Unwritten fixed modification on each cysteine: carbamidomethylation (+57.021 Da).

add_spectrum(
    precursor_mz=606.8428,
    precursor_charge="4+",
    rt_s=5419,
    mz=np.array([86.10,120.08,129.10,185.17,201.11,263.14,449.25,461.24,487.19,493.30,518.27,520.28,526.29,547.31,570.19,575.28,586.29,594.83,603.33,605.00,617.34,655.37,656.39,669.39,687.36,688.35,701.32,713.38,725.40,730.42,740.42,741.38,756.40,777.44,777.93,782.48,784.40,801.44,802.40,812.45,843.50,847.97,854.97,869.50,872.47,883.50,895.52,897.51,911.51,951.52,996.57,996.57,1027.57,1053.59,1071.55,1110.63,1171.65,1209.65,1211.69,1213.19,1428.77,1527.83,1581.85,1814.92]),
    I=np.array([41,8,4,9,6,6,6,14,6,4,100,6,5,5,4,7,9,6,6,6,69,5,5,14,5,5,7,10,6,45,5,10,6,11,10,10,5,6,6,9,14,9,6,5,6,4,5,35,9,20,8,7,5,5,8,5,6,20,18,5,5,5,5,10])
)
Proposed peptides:
#1 IALKDAGIDVGSINDVILVGGQTR [0.90]
Modifications: none
Chemical formula: C105H182N30O35
Monoisotopic mass: 2423.3384 Da
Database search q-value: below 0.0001
Protein: Chaperone protein DnaK (dnaK, C3K275)
Protein's organism: Pseudomonas fluorescens
Stretches of unproven order: I1-G7, S12-I13, N14-V16, G21-R24
Annotated peaks: 86.10 -> immonium L/I; 449.25 -> b9^2; 461.24 -> y4; 518.27 -> y5; 617.34 -> y6; 669.39 -> b7; 713.38 -> y7-NH3; 730.42 -> y7; 782.48 -> b8; 843.50 -> y8; 847.97 -> b17^2; 869.50 -> a9; 895.52 -> b18-H2O^2; 897.51 -> b9; 996.57 -> b10; 1053.59 -> b11; 1171.65 -> y11; 1428.77 -> y14; 1527.83 -> y15; 1581.85 -> b16

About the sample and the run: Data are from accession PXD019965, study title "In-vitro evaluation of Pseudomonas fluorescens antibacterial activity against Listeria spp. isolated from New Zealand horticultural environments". The analysed material came from Pseudomonas fluorescens. Sample details: material: cells; medium: BHI broth; time: 24 h growth; extract: whole-cell lysate, tryptic digest. Digestion of the proteins employed trypsin. These spectra were measured on TripleTOF 6600.